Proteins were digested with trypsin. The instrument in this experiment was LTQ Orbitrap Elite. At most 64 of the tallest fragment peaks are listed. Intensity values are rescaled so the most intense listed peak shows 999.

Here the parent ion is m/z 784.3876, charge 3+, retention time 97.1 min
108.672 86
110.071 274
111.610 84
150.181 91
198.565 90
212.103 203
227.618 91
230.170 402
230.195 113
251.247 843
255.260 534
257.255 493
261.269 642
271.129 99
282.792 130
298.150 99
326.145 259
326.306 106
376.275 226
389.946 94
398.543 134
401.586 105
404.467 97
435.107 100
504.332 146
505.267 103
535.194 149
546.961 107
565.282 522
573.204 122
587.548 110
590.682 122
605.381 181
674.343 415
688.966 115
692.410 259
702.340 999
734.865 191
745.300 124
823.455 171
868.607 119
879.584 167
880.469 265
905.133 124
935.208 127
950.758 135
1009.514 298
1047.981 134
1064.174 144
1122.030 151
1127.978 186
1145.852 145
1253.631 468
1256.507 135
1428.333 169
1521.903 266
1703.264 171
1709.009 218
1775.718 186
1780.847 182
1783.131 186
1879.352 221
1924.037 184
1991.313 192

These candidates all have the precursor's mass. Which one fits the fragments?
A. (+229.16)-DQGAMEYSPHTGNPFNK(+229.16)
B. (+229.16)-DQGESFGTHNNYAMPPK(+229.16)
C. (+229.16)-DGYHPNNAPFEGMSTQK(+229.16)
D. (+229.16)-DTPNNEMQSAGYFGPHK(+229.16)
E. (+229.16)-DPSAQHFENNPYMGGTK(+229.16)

Final answer: C, (+229.16)-DGYHPNNAPFEGMSTQK(+229.16).

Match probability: 99%
Peak identities: 376.275 is y1, 504.332 is y2, 605.381 is y3, 692.410 is y4, 823.455 is y5, 880.469 is y6, 1009.514 is y7, 505.267 is y7 2+, 1253.631 is y9, 565.282 is b3, 702.340 is b4, 674.343 is a4, 326.145 is PNN internal, 110.071 is immonium H, 230.170 is cleaved tag